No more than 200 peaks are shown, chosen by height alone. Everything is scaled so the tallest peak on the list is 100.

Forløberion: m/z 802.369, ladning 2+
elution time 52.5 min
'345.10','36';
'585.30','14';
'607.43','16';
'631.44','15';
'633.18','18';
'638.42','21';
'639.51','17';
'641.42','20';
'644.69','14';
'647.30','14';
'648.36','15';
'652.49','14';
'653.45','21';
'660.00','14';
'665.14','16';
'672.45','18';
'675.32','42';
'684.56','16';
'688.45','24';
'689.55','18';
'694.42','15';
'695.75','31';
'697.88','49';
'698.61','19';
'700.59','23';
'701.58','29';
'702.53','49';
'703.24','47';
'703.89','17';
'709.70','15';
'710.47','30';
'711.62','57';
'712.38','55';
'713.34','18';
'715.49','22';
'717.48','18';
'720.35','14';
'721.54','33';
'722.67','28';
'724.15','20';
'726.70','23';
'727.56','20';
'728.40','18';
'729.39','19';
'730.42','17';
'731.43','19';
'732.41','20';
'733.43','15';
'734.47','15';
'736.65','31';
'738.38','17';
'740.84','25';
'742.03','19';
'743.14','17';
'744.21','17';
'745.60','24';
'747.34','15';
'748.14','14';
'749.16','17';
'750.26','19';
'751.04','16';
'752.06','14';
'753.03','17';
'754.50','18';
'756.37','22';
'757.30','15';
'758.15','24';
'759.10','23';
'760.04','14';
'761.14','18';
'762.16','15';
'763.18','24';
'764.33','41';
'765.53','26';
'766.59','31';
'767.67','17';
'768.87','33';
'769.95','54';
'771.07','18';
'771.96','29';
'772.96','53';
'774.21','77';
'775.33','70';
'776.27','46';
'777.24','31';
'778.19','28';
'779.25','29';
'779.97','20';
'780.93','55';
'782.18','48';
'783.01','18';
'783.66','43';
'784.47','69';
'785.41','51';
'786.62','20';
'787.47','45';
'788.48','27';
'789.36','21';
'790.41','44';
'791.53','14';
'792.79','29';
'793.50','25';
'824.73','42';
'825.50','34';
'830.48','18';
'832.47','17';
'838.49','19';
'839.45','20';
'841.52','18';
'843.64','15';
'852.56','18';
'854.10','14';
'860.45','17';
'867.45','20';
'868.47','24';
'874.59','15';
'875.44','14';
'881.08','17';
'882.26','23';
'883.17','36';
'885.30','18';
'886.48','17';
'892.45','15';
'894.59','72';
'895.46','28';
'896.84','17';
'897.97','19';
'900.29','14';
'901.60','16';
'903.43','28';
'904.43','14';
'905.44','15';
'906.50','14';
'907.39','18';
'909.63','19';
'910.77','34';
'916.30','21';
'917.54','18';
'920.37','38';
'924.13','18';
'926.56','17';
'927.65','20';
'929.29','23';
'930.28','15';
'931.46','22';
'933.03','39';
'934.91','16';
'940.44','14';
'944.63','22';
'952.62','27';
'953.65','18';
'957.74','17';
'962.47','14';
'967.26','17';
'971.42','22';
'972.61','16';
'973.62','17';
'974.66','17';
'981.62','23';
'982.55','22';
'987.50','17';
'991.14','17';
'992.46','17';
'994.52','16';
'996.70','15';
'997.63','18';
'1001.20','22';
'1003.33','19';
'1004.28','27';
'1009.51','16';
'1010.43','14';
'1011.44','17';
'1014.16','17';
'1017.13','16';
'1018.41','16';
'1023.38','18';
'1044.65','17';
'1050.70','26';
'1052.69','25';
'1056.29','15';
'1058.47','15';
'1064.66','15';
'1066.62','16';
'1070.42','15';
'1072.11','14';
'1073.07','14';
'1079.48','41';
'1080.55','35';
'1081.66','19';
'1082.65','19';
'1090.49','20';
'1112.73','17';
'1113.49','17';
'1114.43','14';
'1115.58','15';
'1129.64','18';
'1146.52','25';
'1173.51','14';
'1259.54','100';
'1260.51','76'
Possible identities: {"SKESGWVENEIYY": 0.90}
Mods: none
Formula: C73H102N16O25
Matched intensity: 10%
Bond coverage: 6 of 12
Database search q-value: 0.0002
Protein match: Layilin (Layn, Q8C351)
Location: 369-381
Measured neutral mass: 1602.723 Da
Ion assignments: 1259.54 -> y10+ | 774.21 -> b7+ | 1260.51 -> y10+ 13C | 675.32 -> b6+ | 345.10 -> y2+ or b3+ | 903.43 -> b8+ | 793.50 -> precursor-H2O++ | 1146.52 -> b10+ | 929.29 -> y7+ | 930.28 -> y7+ 13C | 1115.58 -> y8+ | 904.43 -> b8+ 13C

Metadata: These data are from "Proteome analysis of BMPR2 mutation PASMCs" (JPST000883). Sample organism: Mus musculus. Sample conditions: material: pulmonary artery smooth muscle cells; genotype: BMPR2 mutant, PERK conditional knockout; treatment: hypoxia. The proteins had been digested by trypsin. MS instrument: Orbitrap Fusion ETD. Fragments were measured at unit resolution, so match them within 0.5 m/z.